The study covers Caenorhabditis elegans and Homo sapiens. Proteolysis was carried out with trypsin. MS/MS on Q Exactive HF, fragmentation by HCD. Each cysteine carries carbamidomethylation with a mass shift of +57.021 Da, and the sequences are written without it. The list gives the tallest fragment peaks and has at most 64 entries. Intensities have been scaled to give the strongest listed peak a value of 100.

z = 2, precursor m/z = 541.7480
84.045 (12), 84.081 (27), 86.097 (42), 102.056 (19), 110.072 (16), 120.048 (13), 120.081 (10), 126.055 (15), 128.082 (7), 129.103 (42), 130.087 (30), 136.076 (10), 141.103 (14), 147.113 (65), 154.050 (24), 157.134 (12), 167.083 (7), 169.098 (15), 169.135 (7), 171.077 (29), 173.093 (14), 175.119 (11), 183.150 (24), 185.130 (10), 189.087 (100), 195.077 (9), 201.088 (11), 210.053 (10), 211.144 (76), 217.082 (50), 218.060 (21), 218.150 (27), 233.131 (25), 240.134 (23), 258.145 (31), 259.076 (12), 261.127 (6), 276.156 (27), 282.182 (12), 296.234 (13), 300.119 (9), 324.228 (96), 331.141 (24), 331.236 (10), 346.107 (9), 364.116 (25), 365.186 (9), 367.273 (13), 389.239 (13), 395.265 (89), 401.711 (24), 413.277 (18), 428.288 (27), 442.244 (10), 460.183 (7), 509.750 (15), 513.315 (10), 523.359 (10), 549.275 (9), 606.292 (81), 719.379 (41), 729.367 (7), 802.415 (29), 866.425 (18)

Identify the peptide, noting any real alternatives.
  SEM(+15.99)IGCIEK (confidence 99%)

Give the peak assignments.
147.113 y1 +K | 276.156 y2 +E | 389.239 y3 +I | 549.275 y4 +C | 606.292 y5 +G | 719.379 y6 +I | 217.082 b2 +SE | 364.116 b3 +M(+15.99) | 129.103 y1-H2O | 130.087 y1-NH3 | 258.145 y2-H2O | 802.415 y7-CH4SO | 300.119 b3-CH4SO | 346.107 b3-H2O | 189.087 a2 | 509.750 p-CH4SO++ | 331.141 internal IGC | 460.183 internal GCIE | 84.045 imm E-H2O | 84.081 imm K-NH3 | 86.097 imm L/I | 102.056 imm E

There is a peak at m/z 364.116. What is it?
The m/z 364.116 peak is b3, meaning the first 3 residues (SEM), charge 1+.

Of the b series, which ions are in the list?
b2 and b3.